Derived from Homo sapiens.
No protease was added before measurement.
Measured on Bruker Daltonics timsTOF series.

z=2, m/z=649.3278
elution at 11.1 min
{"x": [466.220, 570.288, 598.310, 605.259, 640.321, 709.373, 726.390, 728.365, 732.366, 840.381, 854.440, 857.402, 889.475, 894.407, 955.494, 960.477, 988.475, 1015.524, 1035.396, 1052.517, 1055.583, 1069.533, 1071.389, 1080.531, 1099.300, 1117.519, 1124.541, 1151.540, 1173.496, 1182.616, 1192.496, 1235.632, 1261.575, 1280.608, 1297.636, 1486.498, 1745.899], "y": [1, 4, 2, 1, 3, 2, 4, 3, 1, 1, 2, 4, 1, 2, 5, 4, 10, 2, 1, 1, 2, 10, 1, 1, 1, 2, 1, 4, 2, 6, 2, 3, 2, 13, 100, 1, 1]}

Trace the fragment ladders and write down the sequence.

Precursor m/z = 649.3278, charge = 2+, neutral mass = 1296.641 Da.

With water plus a proton (19.018) as the starting point, the y ladder from the C-terminus reads:
y ion 570.288: +551.270 = a stretch of undetermined residues
y ion 726.390: +156.102 = R
y ion 854.440: +128.050 = Q
y ion 955.494: +101.054 = T
y ion 1069.533: +114.039 = N
y ion 1182.616: +113.083 = L/I
From: last y ion; to: whole peptide (MH+); difference: 115.03 = D

The b ladder begins at 1.007 (a proton) and is read from the N-terminus:
b ion 728.365: +727.358 = a stretch of undetermined residues
b ion 988.475: +260.110 = a gap consistent with L/I + M(+15.99), or P + Y
b ion 1151.540: +163.065 = Y
Last b -> MH+ - H2O (whole peptide): 128.10 = K

What the steps support is DLNTQR[gap 260.110]YK; they leave the rest open. Any L could be I.

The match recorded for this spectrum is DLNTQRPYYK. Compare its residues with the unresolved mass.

260.110: PY, 260.116 by calculation
Total: 1296.646 Da calculated, 1296.641 Da from the precursor.

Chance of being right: 99%
Annotation: 570.288 y4+; 726.390 y5+; 854.440 y6+; 955.494 y7+; 1069.533 y8+; 1182.616 y9+; 728.365 b6+; 988.475 b8+; 1151.540 b9+; 1052.517 y8-NH3+; 960.477 a8+; 640.321 precursor-H2O++; 1297.636 precursor+